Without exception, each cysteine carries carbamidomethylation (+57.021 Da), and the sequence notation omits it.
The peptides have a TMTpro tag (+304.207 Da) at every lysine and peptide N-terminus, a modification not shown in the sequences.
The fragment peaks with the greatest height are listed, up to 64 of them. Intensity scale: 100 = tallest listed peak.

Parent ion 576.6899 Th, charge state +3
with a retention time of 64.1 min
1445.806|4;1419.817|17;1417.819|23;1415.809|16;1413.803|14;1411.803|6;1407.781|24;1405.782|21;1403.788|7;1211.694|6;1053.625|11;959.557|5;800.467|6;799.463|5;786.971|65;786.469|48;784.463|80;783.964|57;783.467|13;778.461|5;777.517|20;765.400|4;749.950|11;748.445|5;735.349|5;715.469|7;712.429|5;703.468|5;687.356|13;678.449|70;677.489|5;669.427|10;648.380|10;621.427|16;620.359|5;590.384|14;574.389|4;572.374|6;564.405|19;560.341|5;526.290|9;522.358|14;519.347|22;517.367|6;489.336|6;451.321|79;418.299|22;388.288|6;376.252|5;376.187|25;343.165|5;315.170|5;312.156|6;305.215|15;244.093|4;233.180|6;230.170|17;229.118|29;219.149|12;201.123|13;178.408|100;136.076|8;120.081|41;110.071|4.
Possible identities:
1. LVGTPGAELLK with a sodium ion in place of a proton (+21.982 Da) (unlocalised) (prob. 40%)
Observed mass: 1727.048 Da
Matched peaks: 305.215 is whole tag | 418.299 is b1 | 451.321 is y1 | 517.367 is b2 | 564.405 is y2 | 574.389 is b3 | 677.489 is y3 | 1053.625 is y7 | 1211.694 is y9

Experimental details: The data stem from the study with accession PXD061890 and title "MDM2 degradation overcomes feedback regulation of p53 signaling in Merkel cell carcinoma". Sample origin: Homo sapiens. The peptides result from digestion with trypsin. Spectra were recorded on Orbitrap Fusion Lumos using HCD fragmentation.